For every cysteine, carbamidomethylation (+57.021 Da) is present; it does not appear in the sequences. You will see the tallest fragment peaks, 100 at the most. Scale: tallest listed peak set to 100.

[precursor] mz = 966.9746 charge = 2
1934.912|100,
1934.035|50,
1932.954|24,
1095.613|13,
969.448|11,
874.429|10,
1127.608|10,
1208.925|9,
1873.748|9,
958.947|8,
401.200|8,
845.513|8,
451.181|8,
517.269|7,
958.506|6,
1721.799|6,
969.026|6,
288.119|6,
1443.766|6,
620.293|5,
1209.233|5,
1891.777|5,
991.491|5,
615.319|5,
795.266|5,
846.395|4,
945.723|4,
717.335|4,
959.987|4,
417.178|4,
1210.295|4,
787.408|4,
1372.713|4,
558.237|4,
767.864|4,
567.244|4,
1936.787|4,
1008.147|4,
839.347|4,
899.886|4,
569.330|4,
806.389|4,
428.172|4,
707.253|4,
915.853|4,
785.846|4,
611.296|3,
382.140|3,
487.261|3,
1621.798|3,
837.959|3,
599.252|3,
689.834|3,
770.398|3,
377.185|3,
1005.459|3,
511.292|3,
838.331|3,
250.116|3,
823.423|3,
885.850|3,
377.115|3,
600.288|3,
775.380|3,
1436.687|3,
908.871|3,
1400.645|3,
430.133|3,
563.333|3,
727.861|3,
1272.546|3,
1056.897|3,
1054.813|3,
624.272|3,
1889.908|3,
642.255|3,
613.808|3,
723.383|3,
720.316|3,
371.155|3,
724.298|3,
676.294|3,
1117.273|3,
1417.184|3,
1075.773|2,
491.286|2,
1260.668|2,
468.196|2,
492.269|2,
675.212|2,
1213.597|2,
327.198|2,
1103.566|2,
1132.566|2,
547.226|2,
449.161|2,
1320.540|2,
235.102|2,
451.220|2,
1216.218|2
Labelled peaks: 845.513 (y8), 1095.613 (y10 +SY), 1372.713 (y12 +NY), 823.423 (y14(2+) +IC), 288.119 (b3 +GTE), 401.200 (b4 +I), 838.331 (b7 +CNY)
Interpretation: GTEICNYSYSNTILAVK
Match confidence: 90%
Mods: only the fixed ones
Theoretical neutral mass: 1931.9299 Da
Precursor mass error: +2.5 ppm
Explained intensity: 8%

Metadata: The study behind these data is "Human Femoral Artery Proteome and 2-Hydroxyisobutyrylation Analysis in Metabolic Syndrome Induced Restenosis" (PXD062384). Origin (species): Homo sapiens. Peptides were generated by digestion with trypsin. Mass spectrometer used: timsTOF Pro. Where isotope peaks gave a fragment's charge, it was converted to its singly charged m/z.